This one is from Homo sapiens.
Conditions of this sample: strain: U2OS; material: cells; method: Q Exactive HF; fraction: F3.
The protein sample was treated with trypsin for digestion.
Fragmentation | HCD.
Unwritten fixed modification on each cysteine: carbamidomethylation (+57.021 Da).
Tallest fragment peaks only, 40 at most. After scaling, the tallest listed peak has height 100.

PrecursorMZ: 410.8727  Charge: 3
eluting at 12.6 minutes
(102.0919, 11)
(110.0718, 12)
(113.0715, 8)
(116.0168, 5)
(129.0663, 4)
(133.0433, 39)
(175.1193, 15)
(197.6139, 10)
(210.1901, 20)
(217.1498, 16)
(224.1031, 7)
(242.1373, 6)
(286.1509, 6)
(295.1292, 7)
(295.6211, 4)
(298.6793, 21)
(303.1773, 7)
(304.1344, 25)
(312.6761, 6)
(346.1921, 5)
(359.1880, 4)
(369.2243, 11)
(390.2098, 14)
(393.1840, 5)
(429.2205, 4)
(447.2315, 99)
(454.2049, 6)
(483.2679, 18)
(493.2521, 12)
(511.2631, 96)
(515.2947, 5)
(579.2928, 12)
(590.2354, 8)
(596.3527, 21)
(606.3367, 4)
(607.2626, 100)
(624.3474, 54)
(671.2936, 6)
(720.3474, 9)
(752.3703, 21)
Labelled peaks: y1 +R at 175.1193 | y2 +Q at 303.1773 | y3 +S at 390.2098 | y4 +G at 447.2315 | y5 +C at 607.2626 | y5^2 at 304.1344 | y6 +L at 720.3474 | b2 +ER at 286.1509 | b5 +GPA at 511.2631 | b6 +L at 624.3474 | b6^2 at 312.6761 | y4-18 at 429.2205 | y5-17 at 590.2354 | y5-18^2 at 295.1292 | y5-17^2 at 295.6211 | b5-18 at 493.2521 | b6-18 at 606.3367 | a5 at 483.2679 | a6 at 596.3527 | Imm-C(cam) at 133.0433
Putative peptide: ERGPALCGSQR
Posterior probability: 0.99
Modifications: only the fixed ones
From protein: Latent-transforming growth factor beta-binding protein 4 (LTBP4, Q8N2S1)
Protein positions: 967-977
Organism: Homo sapiens
Measured neutral mass: 1229.596 Da